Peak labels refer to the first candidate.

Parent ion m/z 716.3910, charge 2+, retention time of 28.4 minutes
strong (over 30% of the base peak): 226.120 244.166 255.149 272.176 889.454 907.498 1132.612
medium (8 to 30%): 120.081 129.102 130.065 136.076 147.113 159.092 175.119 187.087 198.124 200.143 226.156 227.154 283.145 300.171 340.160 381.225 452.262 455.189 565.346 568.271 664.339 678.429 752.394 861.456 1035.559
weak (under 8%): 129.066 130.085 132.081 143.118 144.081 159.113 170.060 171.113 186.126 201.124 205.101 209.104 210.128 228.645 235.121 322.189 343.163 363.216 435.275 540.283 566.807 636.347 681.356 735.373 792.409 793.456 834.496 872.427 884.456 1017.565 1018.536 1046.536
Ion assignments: y1 = 147.113, y2 = 244.166, y3 = 381.225, y4 = 452.262, y5 = 565.346, y6 = 678.429, y7 = 793.456, y8 = 907.498, y9 = 1035.559, y10 = 1132.612, y10^2 = 566.807, b2 = 300.171, y1-H2O = 129.102, y1-NH3 = 130.085, y2-H2O = 226.156, y3-H2O = 363.216, y9-NH3 = 1018.536, a2 = 272.176, internal-PQ-CO = 198.124, internal-AH = 209.104, internal-PQ = 226.120, internal-HP = 235.121, internal-LAH = 322.189, internal-PQN = 340.160, internal-NDL = 343.163, internal-PQND = 455.189, internal-PQNDL = 568.271, internal-PQNDLL = 681.356, immonium W = 159.092
Proposed peptide: WLPQNDLLAHPK (confident)
Modifications: none
Theoretical neutral mass: 1430.7670 Da
Cleavages seen: 10 of 11
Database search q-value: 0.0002
Precursor neutral mass: 1430.767 Da

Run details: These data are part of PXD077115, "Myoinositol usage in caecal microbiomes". The sample was sourced from Gallus gallus. Recorded for this sample: material: enrichment culture cell pellet from caecal digesta; treatment: 13C-labelled myo-inositol, 1 mM; dose: 1 mM; time: 8 hour incubation; medium: anaerobic minimal medium, 39 °C. The proteins underwent trypsin digestion. Instrument used: Q Exactive HF. Fragmentation used: HCD.